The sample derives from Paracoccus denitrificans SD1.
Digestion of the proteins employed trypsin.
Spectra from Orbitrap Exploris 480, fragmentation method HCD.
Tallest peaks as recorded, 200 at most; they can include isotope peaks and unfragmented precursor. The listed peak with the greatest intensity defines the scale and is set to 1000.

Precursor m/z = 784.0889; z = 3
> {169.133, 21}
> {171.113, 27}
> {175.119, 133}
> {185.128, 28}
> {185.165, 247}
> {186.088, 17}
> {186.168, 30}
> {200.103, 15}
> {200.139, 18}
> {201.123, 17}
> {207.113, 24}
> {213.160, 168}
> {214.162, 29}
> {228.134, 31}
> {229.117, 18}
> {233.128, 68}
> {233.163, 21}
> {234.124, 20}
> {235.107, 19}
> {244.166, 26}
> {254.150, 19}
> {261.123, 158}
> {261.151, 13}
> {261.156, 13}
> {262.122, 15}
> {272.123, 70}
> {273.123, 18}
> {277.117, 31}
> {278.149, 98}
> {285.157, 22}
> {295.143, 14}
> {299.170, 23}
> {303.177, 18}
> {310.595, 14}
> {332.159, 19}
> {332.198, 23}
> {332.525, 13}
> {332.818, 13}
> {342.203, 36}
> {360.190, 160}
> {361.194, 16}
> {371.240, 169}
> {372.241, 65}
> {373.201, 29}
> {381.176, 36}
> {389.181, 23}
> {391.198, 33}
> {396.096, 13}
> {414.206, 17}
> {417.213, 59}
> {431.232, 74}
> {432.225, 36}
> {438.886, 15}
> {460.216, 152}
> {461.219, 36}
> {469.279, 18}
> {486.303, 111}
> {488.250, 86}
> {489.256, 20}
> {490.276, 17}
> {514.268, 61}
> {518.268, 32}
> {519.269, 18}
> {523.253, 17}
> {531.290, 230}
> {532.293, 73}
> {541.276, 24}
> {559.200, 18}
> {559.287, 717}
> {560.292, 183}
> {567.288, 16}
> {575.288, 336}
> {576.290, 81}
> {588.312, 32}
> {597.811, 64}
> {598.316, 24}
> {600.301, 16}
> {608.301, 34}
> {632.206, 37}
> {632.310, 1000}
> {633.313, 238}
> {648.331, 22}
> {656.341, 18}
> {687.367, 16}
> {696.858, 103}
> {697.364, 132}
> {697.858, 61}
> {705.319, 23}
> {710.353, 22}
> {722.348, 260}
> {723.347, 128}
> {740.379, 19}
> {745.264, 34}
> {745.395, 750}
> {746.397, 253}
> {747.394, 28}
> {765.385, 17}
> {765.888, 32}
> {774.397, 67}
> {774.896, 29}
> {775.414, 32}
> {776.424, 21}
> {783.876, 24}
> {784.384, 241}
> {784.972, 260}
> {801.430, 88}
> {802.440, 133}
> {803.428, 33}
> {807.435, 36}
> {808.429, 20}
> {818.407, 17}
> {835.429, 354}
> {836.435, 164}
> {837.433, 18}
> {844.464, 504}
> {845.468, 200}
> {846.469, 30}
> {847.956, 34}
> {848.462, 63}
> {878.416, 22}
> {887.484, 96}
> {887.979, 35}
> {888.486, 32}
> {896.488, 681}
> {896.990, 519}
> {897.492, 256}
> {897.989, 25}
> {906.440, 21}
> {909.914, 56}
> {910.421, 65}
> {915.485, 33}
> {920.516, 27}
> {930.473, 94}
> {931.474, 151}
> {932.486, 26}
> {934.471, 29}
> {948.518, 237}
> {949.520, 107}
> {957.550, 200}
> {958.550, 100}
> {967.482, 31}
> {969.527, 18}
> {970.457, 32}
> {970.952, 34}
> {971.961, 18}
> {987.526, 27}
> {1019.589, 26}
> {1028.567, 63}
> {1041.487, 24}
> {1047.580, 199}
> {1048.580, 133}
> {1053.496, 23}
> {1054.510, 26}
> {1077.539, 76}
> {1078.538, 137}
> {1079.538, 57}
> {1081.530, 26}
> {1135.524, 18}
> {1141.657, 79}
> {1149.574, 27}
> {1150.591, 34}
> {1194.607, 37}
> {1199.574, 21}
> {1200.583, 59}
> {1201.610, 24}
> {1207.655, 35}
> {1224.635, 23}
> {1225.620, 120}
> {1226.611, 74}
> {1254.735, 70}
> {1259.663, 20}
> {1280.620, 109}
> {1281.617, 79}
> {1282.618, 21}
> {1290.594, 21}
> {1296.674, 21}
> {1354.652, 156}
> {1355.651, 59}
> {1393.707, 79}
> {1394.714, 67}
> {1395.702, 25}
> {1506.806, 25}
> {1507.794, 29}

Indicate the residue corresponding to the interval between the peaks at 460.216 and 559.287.
With a residue mass of 99.068, valine (V) matches the gap of 99.071.

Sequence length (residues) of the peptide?
Its length is 25 residues.

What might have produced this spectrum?
  AGAPYVPPGEGGLNLLVIGGSQGAR | confident

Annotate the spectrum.
internal-GL	171.113
y1	175.119
internal-LV-CO	185.165
internal-QG	186.088
internal-LV-CO iso1	186.168
b3	200.103
internal-LN-CO	200.139
internal-LV	213.160
internal-LV iso1	214.162
internal-LN	228.134
internal-PY-CO	233.128
internal-PY	261.123
internal-GLN	285.157
y3	303.177
internal-APY	332.159
internal-PYV	360.190
internal-PYV iso1	361.194
y8++	373.201
internal-PPGE	381.176
internal-GAPY	389.181
y4-NH3	414.206
y4	431.232
a5	432.225
b5	460.216
b5 iso1	461.219
y5	518.268
y5 iso1	519.269
a6	531.290
a6 iso1	532.293
b6-H2O	541.276
b6	559.287
b6 iso1	560.292
y6	575.288
y6 iso1	576.290
y7	632.310
y7 iso1	633.313
b7	656.341
y8	745.395
y8 iso1	746.397
y8 iso2	747.394
y9	844.464
y9 iso1	845.468
y9 iso2	846.469
y18++	847.956
y18++ iso1	848.462
y19-H2O++	887.484
y19-H2O++ iso1	887.979
y19-H2O++ iso2	888.486
y19++	896.488
y19++ iso1	896.990
y19++ iso2	897.492
y19++ iso3	897.989
y10	957.550
y10 iso1	958.550
b12	1053.496
b14	1280.620
b14 iso1	1281.617
b14 iso2	1282.618
b15	1393.707
b15 iso1	1394.714
b16	1506.806
Likely also present: KWILIDAEGVVLGR (2+, m/z 784.96): y9 915.485, y10 1028.567, y11 1141.657, y12 1254.735